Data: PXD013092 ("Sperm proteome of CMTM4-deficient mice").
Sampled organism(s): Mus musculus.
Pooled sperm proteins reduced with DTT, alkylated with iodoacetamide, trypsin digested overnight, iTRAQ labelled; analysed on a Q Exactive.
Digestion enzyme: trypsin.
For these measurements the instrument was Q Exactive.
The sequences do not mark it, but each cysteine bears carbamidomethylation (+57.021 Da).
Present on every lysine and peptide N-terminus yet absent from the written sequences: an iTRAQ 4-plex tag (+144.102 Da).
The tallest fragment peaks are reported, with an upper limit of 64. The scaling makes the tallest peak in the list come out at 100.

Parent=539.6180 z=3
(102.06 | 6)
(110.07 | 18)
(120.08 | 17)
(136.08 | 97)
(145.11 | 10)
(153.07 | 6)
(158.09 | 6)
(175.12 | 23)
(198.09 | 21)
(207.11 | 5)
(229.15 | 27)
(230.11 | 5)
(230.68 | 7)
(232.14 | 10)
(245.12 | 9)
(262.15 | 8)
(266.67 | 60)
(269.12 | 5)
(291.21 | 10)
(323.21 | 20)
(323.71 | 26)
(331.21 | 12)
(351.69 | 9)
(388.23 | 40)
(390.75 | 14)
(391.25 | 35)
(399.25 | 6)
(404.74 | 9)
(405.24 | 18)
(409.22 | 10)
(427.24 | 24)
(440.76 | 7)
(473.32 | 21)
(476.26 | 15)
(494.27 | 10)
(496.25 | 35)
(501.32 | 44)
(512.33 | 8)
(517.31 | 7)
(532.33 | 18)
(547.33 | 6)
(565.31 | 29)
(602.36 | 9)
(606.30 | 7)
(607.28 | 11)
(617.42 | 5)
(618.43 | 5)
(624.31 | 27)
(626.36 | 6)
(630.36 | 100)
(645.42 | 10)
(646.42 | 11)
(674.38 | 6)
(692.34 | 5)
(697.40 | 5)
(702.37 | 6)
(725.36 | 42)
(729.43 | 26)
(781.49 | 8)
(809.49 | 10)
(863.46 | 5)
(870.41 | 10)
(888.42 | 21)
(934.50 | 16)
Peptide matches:
* SVGLEVYTQSFSR | 0.99
Elemental formula: C69[13C]3H113N18[15N]O23 | Calculated mass: 1615.8328 Da | Share of listed intensity explained: 54% | Backbone bonds with an ion: 12 of 12 | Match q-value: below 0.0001 | Source protein: GPI-anchor transamidase component GPAA1 (Gpaa1, Q9WTK3) | Residues: 98-110 | Residues whose order the peaks leave open: none
Explained peaks:
- 102.06: immonium E
- 120.08: immonium F
- 136.08: immonium Y
- 145.11: tag ion
- 158.09: y1-NH3
- 175.12: y1
- 230.11: int. TQ
- 232.14: b1
- 245.12: y2-NH3
- 262.15: y2
- 331.21: b2
- 388.23: b3
- 409.22: y3
- 473.32: a4
- 496.25: y4
- 501.32: b4
- 602.36: a5
- 606.30: y5-H2O
- 607.28: y5-NH3
- 624.31: y5
- 630.36: b5
- 725.36: y6
- 729.43: b6
- 870.41: y7-H2O
- 888.42: y7